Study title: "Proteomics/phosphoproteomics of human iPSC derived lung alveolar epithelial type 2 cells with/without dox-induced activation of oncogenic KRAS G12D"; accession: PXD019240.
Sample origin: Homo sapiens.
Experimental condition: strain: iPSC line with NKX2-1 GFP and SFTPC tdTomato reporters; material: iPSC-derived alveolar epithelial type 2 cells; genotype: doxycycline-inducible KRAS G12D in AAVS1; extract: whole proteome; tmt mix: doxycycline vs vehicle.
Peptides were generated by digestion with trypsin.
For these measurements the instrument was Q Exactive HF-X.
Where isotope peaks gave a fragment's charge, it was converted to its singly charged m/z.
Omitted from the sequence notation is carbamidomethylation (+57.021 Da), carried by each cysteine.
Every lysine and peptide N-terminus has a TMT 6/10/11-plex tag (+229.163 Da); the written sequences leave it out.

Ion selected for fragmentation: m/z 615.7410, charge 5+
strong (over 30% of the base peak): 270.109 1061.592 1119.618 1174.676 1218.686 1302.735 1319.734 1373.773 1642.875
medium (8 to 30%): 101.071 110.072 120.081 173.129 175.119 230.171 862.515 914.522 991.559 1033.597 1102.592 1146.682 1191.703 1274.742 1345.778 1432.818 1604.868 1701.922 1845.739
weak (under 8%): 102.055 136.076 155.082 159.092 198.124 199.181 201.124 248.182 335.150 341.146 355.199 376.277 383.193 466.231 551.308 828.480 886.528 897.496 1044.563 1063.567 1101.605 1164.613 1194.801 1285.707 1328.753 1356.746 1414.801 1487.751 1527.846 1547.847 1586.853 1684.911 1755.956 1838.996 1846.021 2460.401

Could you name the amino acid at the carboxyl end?
R, arginine.

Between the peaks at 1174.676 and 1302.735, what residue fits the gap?
A difference of 128.059 is observed; it matches glutamine (Q), residue mass 128.059.

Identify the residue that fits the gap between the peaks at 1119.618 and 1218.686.
The gap is 99.068, which matches valine (V), residue mass 99.068.

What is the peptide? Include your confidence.
FFRPHFLQAPGDLTVQEGKLCR (0.99)

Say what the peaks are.
101.071 is imm. Q, 102.055 is imm. E, 110.072 is imm. H, 120.081 is imm. F, 155.082 is int(PG), 173.129 is int(TV-CO), 175.119 is y1, 201.124 is int(TV), 230.171 is intact tag, 270.109 is int(PGD), 335.150 is y2, 341.146 is int(APGD), 383.193 is int(PGDL), 551.308 is y7-H2O++, 862.515 is y5, 886.528 is a5, 897.496 is b5-NH3, 914.522 is b5, 991.559 is y6, 1033.597 is a6, 1044.563 is b6-NH3, 1061.592 is b6, 1101.605 is y7-H2O, 1102.592 is y7-NH3, 1119.618 is y7, 1146.682 is a7, 1174.676 is b7, 1218.686 is y8, 1274.742 is a8, 1285.707 is b8-NH3, 1302.735 is b8, 1319.734 is y9, 1345.778 is a9, 1356.746 is b9-NH3, 1373.773 is b9, 1414.801 is y10-H2O, 1432.818 is y10, 1527.846 is b11, 1547.847 is y11, 1586.853 is y12-H2O, 1604.868 is y12, 1642.875 is b12, 1701.922 is y13, 1755.956 is b13, 1838.996 is b14-H2O

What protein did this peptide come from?
Palladin (PALLD, Q8WX93), residues 1132 to 1153.

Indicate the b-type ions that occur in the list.
b5, b6, b7, b8, b9, b11, b12 and b13.

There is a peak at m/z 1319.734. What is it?
You are looking at y9 at m/z 1319.734, which corresponds to the last 9 residues (TVQEGKLCR), charge 1+.